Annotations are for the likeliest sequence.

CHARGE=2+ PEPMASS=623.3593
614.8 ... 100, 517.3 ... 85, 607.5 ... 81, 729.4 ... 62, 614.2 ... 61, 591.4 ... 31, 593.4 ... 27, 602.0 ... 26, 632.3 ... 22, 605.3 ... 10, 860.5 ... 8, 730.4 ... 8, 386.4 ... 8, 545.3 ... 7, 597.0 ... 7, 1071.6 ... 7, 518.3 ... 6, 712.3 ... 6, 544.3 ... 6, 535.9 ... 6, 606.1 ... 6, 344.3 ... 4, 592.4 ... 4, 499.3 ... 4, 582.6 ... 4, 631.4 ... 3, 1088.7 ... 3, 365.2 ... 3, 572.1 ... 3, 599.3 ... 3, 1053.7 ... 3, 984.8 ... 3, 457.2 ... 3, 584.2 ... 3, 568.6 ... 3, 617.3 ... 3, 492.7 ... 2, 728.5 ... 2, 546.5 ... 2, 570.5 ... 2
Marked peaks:
- 517.3: y5
- 632.3: y6
- 860.5: y8
- 729.4: b4
- 1071.6: b8
- 712.3: b4-NH3
- 518.3: y5 M+1
- 730.4: b4 M+1
Leading candidate: (tmt)-RLDDLAASR, probability 99%
Mods: a TMT 6/10/11-plex tag on the N-terminus
Chemical formula: C49[13C]4H93N16[15N]O17
Theoretical neutral mass: 1244.7040 Da
Share of listed intensity explained: 32%
Cleavages seen: 4 of 8
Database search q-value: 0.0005
Source protein: Uncharacterized protein (PAPYR_3152, A0ABQ8UT48)
Residues: 262-270
Observed mass: 1244.704 Da
Order not fixed by the main ion series: L2-D3, L5-S8

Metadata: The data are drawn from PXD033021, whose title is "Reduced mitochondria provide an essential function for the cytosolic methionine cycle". Sample origin: Paratrimastix pyriformis. Conditions of this sample: material: cells; tmt channels: differential centrifugation subcellular fractions (LOPIT). For digestion, trypsin was used. The instrument was Orbitrap Fusion, and the fragmentation method was CID. Fragment masses are of low resolution, good to about 0.5 m/z.